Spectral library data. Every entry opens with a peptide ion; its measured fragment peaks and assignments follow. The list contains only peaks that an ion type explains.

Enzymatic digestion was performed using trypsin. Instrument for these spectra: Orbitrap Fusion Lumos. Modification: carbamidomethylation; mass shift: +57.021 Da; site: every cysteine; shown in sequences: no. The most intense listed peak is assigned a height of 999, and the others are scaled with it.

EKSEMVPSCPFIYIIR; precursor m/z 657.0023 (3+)
133.043 134 immonium C(cam)
173.093 92 b3 2+
175.118 62 y1
284.159 100 VPS internal
564.350 294 y4
677.433 284 y5
686.316 124 b6-H2O
704.328 159 b6
824.502 235 y6
921.554 999 y7
1048.438 58 b9
1081.585 118 y8
1168.608 81 y9
1265.671 55 y10
Confidence: 99%

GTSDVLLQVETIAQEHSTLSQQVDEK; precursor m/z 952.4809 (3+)
101.070 353 immonium Q
131.081 451 a2
147.113 471 y1
159.076 640 b2
227.175 298 LL internal
228.098 333 b3-H2O
229.117 285 VE internal
242.149 765 LQ internal
258.144 555 y2-H2O
276.154 931 y2
302.134 546 SDV internal
343.124 671 b4-H2O
355.236 393 LLQ internal
361.133 983 b4
391.183 949 y3
432.208 585 a5
442.194 436 b5-H2O
460.202 530 b5
555.280 481 b6-H2O
573.289 358 b6
601.283 284 y5-NH3
618.312 342 y5
668.366 283 b7-H2O
746.372 330 y6
833.401 958 y7
946.498 433 y8
1047.518 306 y9
1077.024 442 y19-NH3 2+
1134.551 966 y10
1271.620 999 y11
2041.988 861 y18
Confidence: 99%